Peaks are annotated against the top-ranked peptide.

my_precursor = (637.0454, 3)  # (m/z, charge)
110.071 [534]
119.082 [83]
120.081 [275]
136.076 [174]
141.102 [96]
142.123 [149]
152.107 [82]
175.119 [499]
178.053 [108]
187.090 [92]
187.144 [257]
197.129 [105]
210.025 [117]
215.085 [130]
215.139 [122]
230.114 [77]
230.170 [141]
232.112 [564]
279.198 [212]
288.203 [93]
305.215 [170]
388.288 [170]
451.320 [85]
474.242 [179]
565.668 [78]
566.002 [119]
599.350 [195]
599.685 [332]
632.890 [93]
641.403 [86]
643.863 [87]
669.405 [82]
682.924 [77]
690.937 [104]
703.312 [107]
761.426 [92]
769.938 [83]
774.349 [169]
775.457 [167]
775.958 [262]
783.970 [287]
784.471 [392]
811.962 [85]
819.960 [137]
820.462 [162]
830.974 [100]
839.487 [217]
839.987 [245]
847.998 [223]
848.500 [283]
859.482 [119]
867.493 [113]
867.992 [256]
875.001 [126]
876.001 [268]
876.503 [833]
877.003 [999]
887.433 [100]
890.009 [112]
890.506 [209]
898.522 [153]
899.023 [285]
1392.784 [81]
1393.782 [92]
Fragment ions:
- imm. Y, 136.08
- y_1, 175.12
- a_2, 187.14
- b_2-H2O, 197.13
- b_2, 215.14
- y_4²⁺, 279.20
- y_2, 288.20
- intact tag, 305.22
- y_11³⁺, 565.67
- y_11³⁺+i, 566.00
- y_12³⁺, 599.35
- y_12³⁺+i, 599.69
- y_7-NH3²⁺, 632.89
- y_7²⁺, 641.40
- y_5-NH3, 669.41
- y_8²⁺, 690.94
- y_10-NH3²⁺, 775.46
- y_10-NH3²⁺+i, 775.96
- y_10²⁺, 783.97
- y_10²⁺+i, 784.47
- y_11-NH3²⁺, 839.49
- y_11-NH3²⁺+i, 839.99
- y_11²⁺, 848.00
- y_11²⁺+i, 848.50
- y_12-NH3²⁺, 890.01
- y_12-NH3²⁺+i, 890.51
- y_12²⁺, 898.52
- y_12²⁺+i, 899.02
Possible sequences:
1. LTQGEVYK[TMTpro]ELRLR - high
Chemical formula: C79[13C]7H146N22[15N]2O24; Calculated monoisotopic mass: 1908.1117 Da; Error: +1.4 ppm; Explained intensity: 44%; Bond coverage: 8 of 12; Order not shown by the fragments: G4-E5, Y7-E9, L10-R11

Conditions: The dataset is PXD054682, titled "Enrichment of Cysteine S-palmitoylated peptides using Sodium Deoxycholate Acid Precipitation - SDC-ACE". The study covers Acyrthosiphon pisum and Mus musculus. Experimental condition: material: tissue membrane protein fraction (pooled TMT mix of six tissues); tmt channels: kidney, heart, brain, liver, brown adipose tissue, white adipose tissue (2 replicates each), tissue mixture; extract: SDC-ACE enriched de-palmitoylated peptides; method: TMTpro labelling, high pH RP fractionation, Orbitrap Exploris 480, HCD; fraction: high pH fraction 04. For digestion, trypsin was used. The fragmentation method was HCD.